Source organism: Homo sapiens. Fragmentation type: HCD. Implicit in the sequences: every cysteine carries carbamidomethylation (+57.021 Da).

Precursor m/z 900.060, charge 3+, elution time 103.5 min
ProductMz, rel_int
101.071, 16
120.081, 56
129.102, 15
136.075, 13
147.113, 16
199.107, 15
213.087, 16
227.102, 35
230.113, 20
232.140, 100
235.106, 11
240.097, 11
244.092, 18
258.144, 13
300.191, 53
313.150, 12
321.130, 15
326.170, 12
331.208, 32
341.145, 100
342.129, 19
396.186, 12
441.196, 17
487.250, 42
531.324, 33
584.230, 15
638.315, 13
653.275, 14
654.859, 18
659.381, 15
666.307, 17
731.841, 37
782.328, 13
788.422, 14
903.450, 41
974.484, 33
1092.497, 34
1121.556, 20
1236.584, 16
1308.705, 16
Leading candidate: DQPDQPVEDPDPEDFADEQSLVGR
Confidence: 99%
PTMs: none
Chemical formula: C113H168N30O47
Monoisotopic mass: 2697.1678 Da
Explained intensity: 74%
Protein's organism: Homo sapiens
Fragment assignments: 101.071 -> immonium Q; 120.081 -> immonium F; 199.107 -> internal PE-CO; 213.087 -> internal PD; 227.102 -> internal PE; 232.140 -> y2; 244.092 -> b2; 300.191 -> internal SLV; 313.150 -> a3; 326.170 -> internal PVE; 331.208 -> y3; 341.145 -> b3; 342.129 -> internal EDP; 441.196 -> internal PVED; 531.324 -> y5; 584.230 -> b5; 653.275 -> internal PVEDPD; 659.381 -> y6; 666.307 -> internal PDQPVE; 731.841 -> y13^2+; 788.422 -> y7; 903.450 -> y8; 974.484 -> y9; 1121.556 -> y10; 1236.584 -> y11